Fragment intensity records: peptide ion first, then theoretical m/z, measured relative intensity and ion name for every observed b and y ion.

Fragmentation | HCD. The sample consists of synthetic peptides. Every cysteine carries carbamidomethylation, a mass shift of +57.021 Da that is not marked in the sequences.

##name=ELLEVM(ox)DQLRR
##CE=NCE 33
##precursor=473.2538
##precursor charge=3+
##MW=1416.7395
175.119=188 (y1+)
243.134=389 (b2+)
286.685=593 (y4++)
344.198=91 (y5++)
417.716=289 (y6++)
467.250=861 (y7++)
531.772=999 (y8++)
572.363=87 (y4+)
588.314=710 (y9++)
644.856=46 (y10++)

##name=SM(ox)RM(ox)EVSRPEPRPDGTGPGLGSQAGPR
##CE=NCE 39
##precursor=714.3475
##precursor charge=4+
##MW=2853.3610
175.119=155 (y1+)
272.172=34 (y2+)
329.193=159 (y3+)
400.230=248 (y4+)
470.254=200 (y10++)
498.765=41 (y11++)
505.231=62 (b8++)
528.289=119 (y5+)
567.600=61 (b14+++)
615.321=207 (y6+)
618.279=106 (b10++)
635.313=33 (y14++)
668.012=67 (y20+++)
672.342=956 (y7+)
683.839=118 (y15++)
728.349=55 (b20+++)
730.045=308 (y22+++)
773.060=101 (y23+++)
785.426=144 (y8+)
810.416=999 (y17++)
822.071=67 (y24+++)
842.448=338 (y9+)
923.464=493 (y19++)
939.501=178 (y10+)
996.522=171 (y11+)
1154.591=575 (y13+)
1366.671=59 (y15+)

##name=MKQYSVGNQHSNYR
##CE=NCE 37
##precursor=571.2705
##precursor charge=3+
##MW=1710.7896
175.119=316 (y1+)
260.143=360 (b2+)
338.182=146 (y2+)
338.662=209 (y5++)
388.201=369 (b3+)
452.225=235 (y3+)
459.712=40 (y7++)
488.223=361 (y8++)
537.757=280 (y9++)
539.257=999 (y4+)
581.273=358 (y10++)
662.805=210 (y11++)
676.316=785 (y5+)
769.346=51 (b13++)
790.882=46 (y13++)
804.375=192 (y6+)
918.418=188 (y7+)
975.439=808 (y8+)
1074.508=206 (y9+)
1161.540=346 (y10+)
1324.603=87 (y11+)

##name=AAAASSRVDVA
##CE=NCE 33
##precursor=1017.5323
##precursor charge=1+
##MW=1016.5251
143.081=17 (b2+)
214.119=106 (b3+)
285.156=94 (b4+)
372.188=67 (b5+)
459.220=24 (b6+)
615.321=201 (b7+)
646.352=25 (y6+)
714.389=39 (b8+)
804.421=22 (y8+)
829.416=999 (b9+)
928.485=137 (b10+)
946.495=294 (y10+)

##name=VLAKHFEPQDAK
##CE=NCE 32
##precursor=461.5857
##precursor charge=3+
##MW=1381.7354
147.113=455 (y1+)
213.160=124 (b2+)
218.150=419 (y2+)
231.121=87 (y4++)
279.648=55 (y5++)
333.177=91 (y3+)
413.235=70 (b7++)
461.235=999 (y4+)
486.233=495 (y8++)
550.280=110 (y9++)
558.288=435 (y5+)
585.799=500 (y10++)
642.341=498 (y11++)
687.331=107 (y6+)
834.399=201 (y7+)
971.458=163 (y8+)

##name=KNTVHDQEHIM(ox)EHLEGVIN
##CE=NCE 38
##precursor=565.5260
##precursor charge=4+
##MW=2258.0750
133.061=999 (y1+)
243.145=39 (b2+)
246.145=89 (y2+)
344.193=15 (b3+)
348.177=9 (b6++)
412.206=13 (b7++)
443.261=32 (b4+)
476.728=15 (b8++)
539.248=148 (b13+++)
545.257=70 (b9++)
576.942=29 (b14+++)
580.320=30 (b5+)
601.799=27 (b10++)
619.956=62 (b15+++)
638.964=128 (b16+++)
639.304=111 (y16+++)
675.317=48 (b11++)
695.347=62 (b6+)
739.838=103 (b12++)
808.368=209 (b13++)
823.406=20 (b7+)
864.910=19 (b14++)
929.431=21 (b15++)
952.448=33 (b8+)
957.942=55 (b16++)
958.452=48 (y16++)
1089.507=15 (b9+)
1202.591=20 (b10+)

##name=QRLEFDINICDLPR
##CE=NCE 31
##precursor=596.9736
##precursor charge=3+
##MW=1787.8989
175.119=115 (y1+)
272.172=260 (y2+)
330.660=76 (y5++)
385.256=235 (y3+)
387.202=60 (y6++)
395.198=115 (b6++)
451.740=16 (b7++)
500.283=395 (y4+)
527.294=99 (b4+)
565.304=72 (b9++)
660.313=999 (y5+)
674.362=68 (b5+)
773.397=334 (y6+)
789.389=895 (b6+)
887.440=252 (y7+)
902.473=215 (b7+)
1016.516=369 (b8+)

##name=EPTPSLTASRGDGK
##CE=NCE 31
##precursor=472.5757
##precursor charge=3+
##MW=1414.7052
147.113=47 (y1+)
204.134=260 (y2+)
266.646=21 (y5++)
345.680=46 (y7++)
376.183=12 (y4+)
396.204=162 (y8++)
452.746=167 (y9++)
496.262=332 (y10++)
532.284=99 (y5+)
544.788=999 (y11++)
595.312=220 (y12++)
619.316=62 (y6+)
690.353=129 (y7+)
791.401=240 (y8+)
904.485=117 (y9+)
991.517=158 (y10+)

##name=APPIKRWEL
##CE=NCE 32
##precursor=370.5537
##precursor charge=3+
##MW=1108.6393
132.102=125 (y1+)
169.097=102 (b2+)
366.214=27 (y5++)
422.756=61 (y6++)
471.282=527 (y7++)
519.808=72 (y8++)
603.325=133 (y4+)
731.420=999 (y5+)
844.504=578 (y6+)
941.557=305 (y7+)

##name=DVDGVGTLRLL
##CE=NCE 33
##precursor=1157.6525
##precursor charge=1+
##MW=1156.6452
215.103=12 (b2+)
245.186=7 (y2+)
330.130=6 (b3+)
387.151=45 (b4+)
401.287=18 (y3+)
486.219=23 (b5+)
514.371=27 (y4+)
543.241=14 (b6+)
615.419=10 (y5+)
644.289=27 (b7+)
672.440=18 (y6+)
757.373=11 (b8+)
771.509=14 (y7+)
828.530=999 (y8+)
913.474=72 (b9+)
943.557=25 (y9+)
1026.558=26 (b10+)
1042.625=219 (y10+)

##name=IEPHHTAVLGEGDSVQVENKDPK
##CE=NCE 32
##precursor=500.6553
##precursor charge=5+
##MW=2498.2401
147.113=120 (y1+)
243.134=195 (b2+)
244.166=999 (y2+)
358.180=62 (b6++)
359.193=16 (y3+)
393.698=136 (b7++)
443.233=181 (b8++)
477.246=12 (b4+)
479.254=55 (y8++)
487.287=40 (y4+)
499.775=40 (b9++)
528.285=94 (b10++)
528.788=102 (y9++)
572.304=54 (y10++)
592.807=40 (b11++)
601.330=26 (y5+)
614.305=20 (b5+)
621.317=18 (b12++)
629.322=11 (y18+++)
629.817=29 (y11++)
658.328=76 (y12++)
678.831=18 (b13++)
715.352=41 (b6+)
722.347=16 (b14++)
722.849=25 (y13++)
730.373=51 (y6+)
751.360=30 (y14++)
786.389=90 (b7+)
829.441=69 (y7+)
885.444=101 (b17++)
885.458=101 (b8+)
943.479=17 (y18++)
957.500=45 (y8+)
998.542=21 (b9+)
1056.568=14 (y9+)